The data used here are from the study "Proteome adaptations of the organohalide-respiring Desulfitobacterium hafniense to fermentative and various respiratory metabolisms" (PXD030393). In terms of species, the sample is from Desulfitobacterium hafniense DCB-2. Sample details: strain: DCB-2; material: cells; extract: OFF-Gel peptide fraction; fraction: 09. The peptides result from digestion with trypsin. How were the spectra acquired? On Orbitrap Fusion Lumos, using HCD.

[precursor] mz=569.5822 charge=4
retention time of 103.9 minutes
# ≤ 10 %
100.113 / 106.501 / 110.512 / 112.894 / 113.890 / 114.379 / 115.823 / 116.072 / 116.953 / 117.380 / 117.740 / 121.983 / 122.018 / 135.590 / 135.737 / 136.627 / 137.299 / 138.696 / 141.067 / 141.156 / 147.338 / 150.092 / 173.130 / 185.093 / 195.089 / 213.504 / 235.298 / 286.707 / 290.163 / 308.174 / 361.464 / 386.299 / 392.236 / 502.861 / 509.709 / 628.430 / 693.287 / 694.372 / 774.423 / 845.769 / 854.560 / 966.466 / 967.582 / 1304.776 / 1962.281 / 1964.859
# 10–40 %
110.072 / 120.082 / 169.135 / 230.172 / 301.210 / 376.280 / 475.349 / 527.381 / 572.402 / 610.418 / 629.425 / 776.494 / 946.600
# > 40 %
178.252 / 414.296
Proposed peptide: (tmt)-AILTTGGSDFHGLFGPVK(tmt)
Certainty: 0.99
Theoretical neutral mass: 2274.2778 Da | Precursor error: +9.6 ppm | Explained intensity: 52% | Cleavages seen: 10 of 17 | Observed mass: 2274.300 Da | Order not shown by the fragments: T5-H11, G12-L13
Interpreted peaks: immonium H at 110.072, immonium F at 120.082, HG internal at 195.089, tag ion at 230.172, y3^2+ at 286.707, b1 at 301.210, HGL internal at 308.174, y1 at 376.280, a2 at 386.299, b2 at 414.296, y2 at 475.349, b3 at 527.381, y3 at 572.402, b4-18 at 610.418, b4 at 628.430, y4 at 629.425, y5 at 776.494, y7 at 946.600